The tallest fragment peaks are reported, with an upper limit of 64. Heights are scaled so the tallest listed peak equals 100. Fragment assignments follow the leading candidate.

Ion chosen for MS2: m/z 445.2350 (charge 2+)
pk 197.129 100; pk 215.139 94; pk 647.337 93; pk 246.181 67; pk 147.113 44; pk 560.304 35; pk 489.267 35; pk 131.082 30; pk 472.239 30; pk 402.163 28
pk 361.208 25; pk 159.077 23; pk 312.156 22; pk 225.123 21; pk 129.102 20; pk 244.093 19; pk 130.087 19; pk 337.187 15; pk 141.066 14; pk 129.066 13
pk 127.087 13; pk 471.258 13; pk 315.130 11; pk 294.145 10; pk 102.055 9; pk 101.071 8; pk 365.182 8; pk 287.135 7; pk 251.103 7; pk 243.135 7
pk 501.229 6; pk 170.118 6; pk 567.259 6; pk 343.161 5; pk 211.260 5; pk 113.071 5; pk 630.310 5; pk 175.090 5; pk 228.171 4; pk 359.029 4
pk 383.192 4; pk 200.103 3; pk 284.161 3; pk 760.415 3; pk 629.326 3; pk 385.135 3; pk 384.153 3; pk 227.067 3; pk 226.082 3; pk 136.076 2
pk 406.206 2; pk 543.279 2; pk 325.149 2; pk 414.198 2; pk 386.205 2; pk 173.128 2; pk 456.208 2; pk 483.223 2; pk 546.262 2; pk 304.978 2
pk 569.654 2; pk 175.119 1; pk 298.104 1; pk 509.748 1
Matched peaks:
y1 147.113
y2 246.181
y3 361.208
y4 489.267
y5 560.304
y6 647.337
y7 760.415
b2 243.135
y1-H2O 129.102
y1-NH3 130.087
y2-H2O 228.171
y4-H2O 471.258
y4-NH3 472.239
y5-NH3 543.279
y6-H2O 629.326
y6-NH3 630.310
b2-H2O 225.123
b3-H2O 312.156
b4-H2O 383.192
a1 102.055
a2 215.139
internal-SA-CO 131.082
internal-SA-H2O 141.066
internal-SA 159.077
internal-AQ 200.103
internal-QD 244.093
internal-SAQ 287.135
internal-AQD 315.130
internal-QDV 343.161
internal-SAQD 402.163
internal-AQDV 414.198
immonium Q 101.071
Proposed sequence: ELSAQDVK
Conf.: firm, 99%
Next best: n/a
Modified residues: none
Formula: C37H64N10O15
Calculated mass: 888.4553 Da
Precursor error: +0.2 ppm
Cleavages seen: 7 of 7
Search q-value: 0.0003
Source protein: Tyrosine--tRNA ligase 1 (tyrS1, P22326)
Location: 331-338
Organism: Bacillus subtilis
Residues whose order the peaks leave open: none

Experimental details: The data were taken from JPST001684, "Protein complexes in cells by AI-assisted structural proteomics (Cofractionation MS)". Species sampled: Bacillus subtilis subsp. subtilis str. 168. The digestion used trypsin. Instrument used: Q Exactive.